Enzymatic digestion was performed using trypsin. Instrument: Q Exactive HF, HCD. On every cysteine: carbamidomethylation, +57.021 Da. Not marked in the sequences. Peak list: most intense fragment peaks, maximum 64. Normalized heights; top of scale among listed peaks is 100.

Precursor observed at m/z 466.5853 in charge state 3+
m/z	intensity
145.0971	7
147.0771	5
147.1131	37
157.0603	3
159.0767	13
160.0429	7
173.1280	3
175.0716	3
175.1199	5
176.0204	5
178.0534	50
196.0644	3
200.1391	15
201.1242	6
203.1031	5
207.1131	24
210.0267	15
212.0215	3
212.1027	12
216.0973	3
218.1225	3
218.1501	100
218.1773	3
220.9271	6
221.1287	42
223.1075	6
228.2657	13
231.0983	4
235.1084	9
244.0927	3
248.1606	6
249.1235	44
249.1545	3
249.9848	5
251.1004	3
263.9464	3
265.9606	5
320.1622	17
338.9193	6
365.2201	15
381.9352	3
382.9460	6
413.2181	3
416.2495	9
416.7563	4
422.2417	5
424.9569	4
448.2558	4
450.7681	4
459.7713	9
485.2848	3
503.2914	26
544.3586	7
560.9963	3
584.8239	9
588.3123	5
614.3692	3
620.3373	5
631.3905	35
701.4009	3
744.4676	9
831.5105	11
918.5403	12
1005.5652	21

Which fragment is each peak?
* 147.11 = y_1+
* 631.39 = y_5+
* 503.29 = y_9++
* 1005.57 = y_9+
* 200.14 = y_3-NH3++
* 159.08 = b_2+
* 212.10 = b_3-H2O+
* 918.54 = y_8+
* 831.51 = y_7+
* 584.82 = y_10++
* 459.77 = y_8++
* 416.25 = y_7++
* 744.47 = y_6+
* 544.36 = y_4+
* 620.34 = y_11++
* 450.77 = y_8-H2O++
* 485.28 = int. SQLR
* 614.37 = y_5-NH3+

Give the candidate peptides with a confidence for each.
GTAYSSSISQLRK 99%

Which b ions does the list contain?
b2.

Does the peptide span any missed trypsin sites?
Missed sites: 1, after R12.

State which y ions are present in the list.
y1, y4, y5, y6, y7, y8, y9, y10 and y11.

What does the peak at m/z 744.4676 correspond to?
For m/z 744.4676, the assignment is y_6+: the last 6 residues (ISQLRK), charge 1+.